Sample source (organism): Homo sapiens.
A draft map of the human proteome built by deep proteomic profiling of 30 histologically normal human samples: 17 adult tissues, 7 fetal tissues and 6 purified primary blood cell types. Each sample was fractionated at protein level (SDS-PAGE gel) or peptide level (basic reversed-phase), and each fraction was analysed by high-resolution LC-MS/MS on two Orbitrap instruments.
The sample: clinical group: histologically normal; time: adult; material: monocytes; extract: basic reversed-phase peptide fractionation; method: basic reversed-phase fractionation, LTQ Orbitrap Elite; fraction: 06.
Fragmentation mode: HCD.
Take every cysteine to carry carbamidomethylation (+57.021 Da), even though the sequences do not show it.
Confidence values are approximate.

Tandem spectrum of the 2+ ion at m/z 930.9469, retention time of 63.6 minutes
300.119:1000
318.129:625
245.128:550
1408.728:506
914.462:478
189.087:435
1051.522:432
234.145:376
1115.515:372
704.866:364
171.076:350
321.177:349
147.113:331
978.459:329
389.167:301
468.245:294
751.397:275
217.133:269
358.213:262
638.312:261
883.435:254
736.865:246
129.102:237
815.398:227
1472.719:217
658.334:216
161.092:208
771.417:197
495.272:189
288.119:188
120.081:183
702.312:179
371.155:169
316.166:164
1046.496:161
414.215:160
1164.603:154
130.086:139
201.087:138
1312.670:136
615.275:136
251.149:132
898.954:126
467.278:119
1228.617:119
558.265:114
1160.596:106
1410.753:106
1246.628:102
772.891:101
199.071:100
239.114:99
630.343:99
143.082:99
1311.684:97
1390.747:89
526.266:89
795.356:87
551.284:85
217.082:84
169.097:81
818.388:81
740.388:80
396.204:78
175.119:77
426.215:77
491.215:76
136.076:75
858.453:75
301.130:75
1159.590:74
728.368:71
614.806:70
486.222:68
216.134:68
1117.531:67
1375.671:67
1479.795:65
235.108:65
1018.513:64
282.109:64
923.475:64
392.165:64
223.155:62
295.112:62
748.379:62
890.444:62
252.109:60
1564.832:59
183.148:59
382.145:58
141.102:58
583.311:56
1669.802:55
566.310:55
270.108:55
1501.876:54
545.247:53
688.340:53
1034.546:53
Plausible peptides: {"TSEAPFLHYLSM[Oxidation]FSSK": 0.99}
Monoisotopic mass: 1859.8764 Da
Precursor error: +1.5 ppm
Matched intensity: 81%
Protein: Coronin-1A (CORO1A, P31146)
Position in protein: 298-313
Precursor neutral mass: 1859.879 Da
Assigned peaks: 147.113 -> y1, 234.145 -> y2, 321.177 -> y3, 468.245 -> y4, 615.275 -> y5, 702.312 -> y6, 815.398 -> y7, 978.459 -> y8, 1115.515 -> y9, 558.265 -> y9^2+, 614.806 -> y10^2+, 1375.671 -> y11, 688.340 -> y11^2+, 1472.719 -> y12, 736.865 -> y12^2+, 189.087 -> b2, 318.129 -> b3, 389.167 -> b4, 486.222 -> b5, 883.435 -> b8, 1046.496 -> b9, 129.102 -> y1-H2O, 130.086 -> y1-NH3, 216.134 -> y2-H2O, 551.284 -> y5-CH4SO, 638.312 -> y6-CH4SO, 751.397 -> y7-CH4SO, 914.462 -> y8-CH4SO, 1051.522 -> y9-CH4SO, 526.266 -> y9-CH4SO^2+, 1164.603 -> y10-CH4SO, 1408.728 -> y12-CH4SO, 704.866 -> y12-CH4SO^2+, 171.076 -> b2-H2O, 300.119 -> b3-H2O, 371.155 -> b4-H2O, 728.368 -> b7-H2O, 161.092 -> a2, 141.102 -> int. AP-CO, 169.097 -> int. AP, 199.071 -> int. SE-H2O, 201.087 -> int. EA, 217.082 -> int. SE, 217.133 -> int. PF-CO, 223.155 -> int. LH-CO, 235.108 -> int. FS, 245.128 -> int. PF, 251.149 -> int. LH, 270.108 -> int. SEA-H2O, 288.119 -> int. SEA, 295.112 -> int. M[Oxidation]F, 301.130 -> int. HY, 316.166 -> int. APF, 358.213 -> int. PFL, 382.145 -> int. SM[Oxidation]F, 414.215 -> int. LHY, 495.272 -> int. PFLH, 658.334 -> int. PFLHY, 771.417 -> int. PFLHYL, 120.081 -> Imm-F, 136.076 -> Imm-Y